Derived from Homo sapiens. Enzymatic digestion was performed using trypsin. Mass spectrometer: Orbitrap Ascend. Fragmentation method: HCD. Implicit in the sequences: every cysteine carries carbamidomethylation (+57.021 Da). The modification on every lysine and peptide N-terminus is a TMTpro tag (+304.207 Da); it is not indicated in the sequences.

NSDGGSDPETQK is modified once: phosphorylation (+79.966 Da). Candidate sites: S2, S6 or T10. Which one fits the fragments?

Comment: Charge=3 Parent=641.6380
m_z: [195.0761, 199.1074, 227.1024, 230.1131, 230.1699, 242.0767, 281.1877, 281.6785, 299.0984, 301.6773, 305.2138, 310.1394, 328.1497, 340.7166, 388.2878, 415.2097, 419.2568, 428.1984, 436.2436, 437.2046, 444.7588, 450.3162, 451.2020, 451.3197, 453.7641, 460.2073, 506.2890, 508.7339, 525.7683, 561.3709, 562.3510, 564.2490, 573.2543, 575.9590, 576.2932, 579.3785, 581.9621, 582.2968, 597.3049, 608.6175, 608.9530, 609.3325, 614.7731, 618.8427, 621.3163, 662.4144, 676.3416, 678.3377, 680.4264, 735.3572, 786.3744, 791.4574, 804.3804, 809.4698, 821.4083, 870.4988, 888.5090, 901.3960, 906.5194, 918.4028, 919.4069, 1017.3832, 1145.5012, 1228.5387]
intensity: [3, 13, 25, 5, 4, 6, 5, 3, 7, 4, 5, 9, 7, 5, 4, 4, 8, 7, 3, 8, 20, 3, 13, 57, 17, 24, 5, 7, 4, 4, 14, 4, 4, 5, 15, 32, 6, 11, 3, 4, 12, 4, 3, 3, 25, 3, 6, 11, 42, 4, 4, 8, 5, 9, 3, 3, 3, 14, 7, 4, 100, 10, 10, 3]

The location is S6: NSDGGS(ph)DPETQK. Compatible with b(2)+ at 506.2890, b(3)+ at 621.3163 and b(4)+ at 678.3377: S6. Not compatible: S2. What is seen for y(5)++ at 453.7641, y(3)+ at 680.4264 and b(7)+ at 1017.3832 fits S6 and does not fit T10.

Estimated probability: 99%
Peak assignments: 919.4069: b(7)-H3PO4+; 451.3197: y(1)+; 680.4264: y(3)+; 579.3785: y(2)+; 621.3163: b(3)+; 227.1024: int. PE; 444.7588: y(5)-H2O++; 453.7641: y(5)++; 562.3510: y(2)-NH3+; 199.1074: int. PE-CO; 678.3377: b(4)+; 1017.3832: b(7)+; 1145.5012: b(9)-H3PO4+; 310.1394: int. PET-H2O; 809.4698: y(4)+; 419.2568: b(1)+; 791.4574: y(4)-H2O+; 328.1497: int. PET; 906.5194: y(5)+; 804.3804: b(6)-H3PO4+; 506.2890: b(2)+; 305.2138: tag ion; 340.7166: y(3)++; 230.1131: int. TQ; 735.3572: b(5)+; 561.3709: y(2)-H2O+; 1228.5387: y(8)-NH3+; 614.7731: y(8)-NH3++; 281.6785: y(2)-NH3++; 888.5090: y(5)-H2O+; 662.4144: y(3)-H2O+